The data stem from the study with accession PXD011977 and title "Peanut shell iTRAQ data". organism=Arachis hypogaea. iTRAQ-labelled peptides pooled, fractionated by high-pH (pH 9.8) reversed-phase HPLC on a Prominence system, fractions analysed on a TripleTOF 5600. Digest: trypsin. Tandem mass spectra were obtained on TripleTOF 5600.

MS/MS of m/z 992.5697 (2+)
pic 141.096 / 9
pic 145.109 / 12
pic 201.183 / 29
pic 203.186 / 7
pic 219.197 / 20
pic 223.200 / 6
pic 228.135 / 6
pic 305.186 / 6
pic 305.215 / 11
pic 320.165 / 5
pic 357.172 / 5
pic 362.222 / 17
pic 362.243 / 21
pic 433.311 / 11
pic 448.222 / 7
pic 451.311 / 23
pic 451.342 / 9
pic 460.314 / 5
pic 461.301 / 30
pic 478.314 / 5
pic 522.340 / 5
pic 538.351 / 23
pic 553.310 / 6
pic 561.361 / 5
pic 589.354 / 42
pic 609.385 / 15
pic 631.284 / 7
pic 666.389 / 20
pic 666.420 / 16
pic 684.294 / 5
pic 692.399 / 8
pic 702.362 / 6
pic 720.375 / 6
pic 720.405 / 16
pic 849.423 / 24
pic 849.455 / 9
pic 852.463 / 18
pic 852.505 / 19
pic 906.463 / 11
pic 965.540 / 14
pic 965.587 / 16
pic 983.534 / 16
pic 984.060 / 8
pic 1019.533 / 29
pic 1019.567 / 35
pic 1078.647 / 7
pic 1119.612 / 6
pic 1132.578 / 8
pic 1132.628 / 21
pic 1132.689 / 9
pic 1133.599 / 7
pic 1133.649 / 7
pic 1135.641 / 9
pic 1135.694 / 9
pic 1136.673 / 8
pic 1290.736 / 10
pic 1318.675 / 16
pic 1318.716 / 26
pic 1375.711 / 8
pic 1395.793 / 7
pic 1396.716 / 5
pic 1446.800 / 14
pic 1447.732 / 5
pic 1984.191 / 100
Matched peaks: [(433.31, "a2"), (451.31, "y1"), (461.30, "b2"), (538.35, "y2"), (561.36, "a3"), (589.35, "b3"), (609.39, "y3"), (666.42, "y4"), (720.41, "b4"), (849.46, "b5"), (852.51, "y5"), (906.46, "b6"), (965.59, "y6"), (984.06, "prec-NH3 2+"), (1019.53, "b7"), (1078.65, "y7"), (1132.63, "b8"), (1135.69, "y8"), (1318.72, "b9"), (1375.71, "b10"), (1446.80, "b11")]
Proposed sequence: [iTRAQ8plex]-GVQMEGLLWGASK[iTRAQ8plex]
P(correct): 0.99
PTMs: an iTRAQ 8-plex tag on the N-terminus and an iTRAQ 8-plex tag on K13 | Chemical formula: C75[13C]14H146N22[15N]2O24S | Precursor error: +8.8 ppm | Share of listed intensity explained: 40% | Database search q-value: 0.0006 | Order not shown by the fragments: G1-V2